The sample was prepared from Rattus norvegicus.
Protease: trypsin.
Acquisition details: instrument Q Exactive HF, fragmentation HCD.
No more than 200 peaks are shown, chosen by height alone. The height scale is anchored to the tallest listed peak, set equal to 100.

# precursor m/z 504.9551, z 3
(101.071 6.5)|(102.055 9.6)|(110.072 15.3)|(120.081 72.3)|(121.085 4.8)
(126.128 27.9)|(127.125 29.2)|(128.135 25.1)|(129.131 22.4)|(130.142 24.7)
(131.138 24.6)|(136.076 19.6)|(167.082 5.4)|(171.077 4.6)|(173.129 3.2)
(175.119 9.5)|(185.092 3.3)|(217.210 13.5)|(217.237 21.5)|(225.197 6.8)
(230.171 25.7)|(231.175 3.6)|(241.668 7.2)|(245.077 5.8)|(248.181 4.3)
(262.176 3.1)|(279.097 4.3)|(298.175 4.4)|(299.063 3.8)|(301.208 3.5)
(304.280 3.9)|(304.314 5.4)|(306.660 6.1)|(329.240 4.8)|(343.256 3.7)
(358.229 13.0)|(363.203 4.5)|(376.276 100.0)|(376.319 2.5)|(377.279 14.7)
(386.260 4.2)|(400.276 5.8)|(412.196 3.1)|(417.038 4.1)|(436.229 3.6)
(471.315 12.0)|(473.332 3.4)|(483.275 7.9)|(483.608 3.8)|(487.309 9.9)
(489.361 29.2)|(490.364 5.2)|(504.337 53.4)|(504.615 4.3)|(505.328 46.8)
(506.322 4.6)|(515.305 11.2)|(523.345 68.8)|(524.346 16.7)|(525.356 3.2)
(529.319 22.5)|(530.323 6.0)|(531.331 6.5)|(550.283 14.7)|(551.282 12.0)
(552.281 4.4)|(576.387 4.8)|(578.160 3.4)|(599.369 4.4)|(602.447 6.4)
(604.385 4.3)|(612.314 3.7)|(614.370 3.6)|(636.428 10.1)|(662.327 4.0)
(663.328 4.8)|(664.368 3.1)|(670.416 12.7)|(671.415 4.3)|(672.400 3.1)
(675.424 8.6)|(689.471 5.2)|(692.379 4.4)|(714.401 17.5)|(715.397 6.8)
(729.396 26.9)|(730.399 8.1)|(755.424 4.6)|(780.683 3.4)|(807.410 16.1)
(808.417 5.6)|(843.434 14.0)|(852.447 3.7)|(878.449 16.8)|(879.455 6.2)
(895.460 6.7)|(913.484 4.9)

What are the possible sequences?
(tmt)-QIQDEFFK(tmt) (high)

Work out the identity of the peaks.
101.071 → imm Q
102.055 → imm E
120.081 → imm F
121.085 → imm F iso1
126.128 → reporter ion
127.125 → reporter ion
128.135 → reporter ion
129.131 → reporter ion
130.142 → reporter ion
131.138 → reporter ion
230.171 → tag ion
231.175 → tag ion iso1
262.176 → y2++
358.229 → b1+
376.276 → y1+
377.279 → y1+ iso1
471.315 → b2+
523.345 → y2+
524.346 → y2+ iso1
599.369 → b3+
670.416 → y3+
671.415 → y3+ iso1
714.401 → b4+
715.397 → b4+ iso1
843.434 → b5+

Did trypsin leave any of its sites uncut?
Missed sites: 0.

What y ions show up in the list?
y1, y2 and y3.

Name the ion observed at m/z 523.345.
The ion y2+ gives the peak at m/z 523.345; it corresponds to the last 2 residues (FK), charge 1+.